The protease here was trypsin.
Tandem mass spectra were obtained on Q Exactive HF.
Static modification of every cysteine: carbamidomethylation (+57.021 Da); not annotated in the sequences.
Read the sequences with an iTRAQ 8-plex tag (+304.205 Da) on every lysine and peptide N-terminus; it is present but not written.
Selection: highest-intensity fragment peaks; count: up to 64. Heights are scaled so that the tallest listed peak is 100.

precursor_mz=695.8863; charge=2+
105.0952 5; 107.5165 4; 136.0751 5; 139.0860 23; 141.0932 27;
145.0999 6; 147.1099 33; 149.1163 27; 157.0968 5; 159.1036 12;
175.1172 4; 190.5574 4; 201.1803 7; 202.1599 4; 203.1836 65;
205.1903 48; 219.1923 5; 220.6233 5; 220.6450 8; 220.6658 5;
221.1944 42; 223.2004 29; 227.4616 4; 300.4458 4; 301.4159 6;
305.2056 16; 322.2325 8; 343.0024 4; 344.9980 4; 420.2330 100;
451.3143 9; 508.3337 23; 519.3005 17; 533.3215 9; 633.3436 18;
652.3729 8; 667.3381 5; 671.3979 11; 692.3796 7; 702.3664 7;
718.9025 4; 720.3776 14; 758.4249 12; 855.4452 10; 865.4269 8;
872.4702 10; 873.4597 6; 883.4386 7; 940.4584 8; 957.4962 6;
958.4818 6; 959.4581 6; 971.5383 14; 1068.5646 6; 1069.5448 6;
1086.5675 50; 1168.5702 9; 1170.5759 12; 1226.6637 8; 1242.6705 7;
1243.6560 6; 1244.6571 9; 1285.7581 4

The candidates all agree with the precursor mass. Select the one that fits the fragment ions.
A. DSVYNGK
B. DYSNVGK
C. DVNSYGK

Option C. b and y ions matched: 6 for A, 6 for B and 12 for C.

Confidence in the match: 0.99
Matched peaks: 451.3143: y1, 508.3337: y2, 671.3979: y3, 758.4249: y4, 872.4702: y5, 971.5383: y6, 420.2330: b1, 519.3005: b2, 633.3436: b3, 720.3776: b4, 883.4386: b5, 940.4584: b6, 855.4452: y5-NH3, 702.3664: b4-H2O, 865.4269: b5-H2O, 692.3796: a4, 136.0751: imm. Y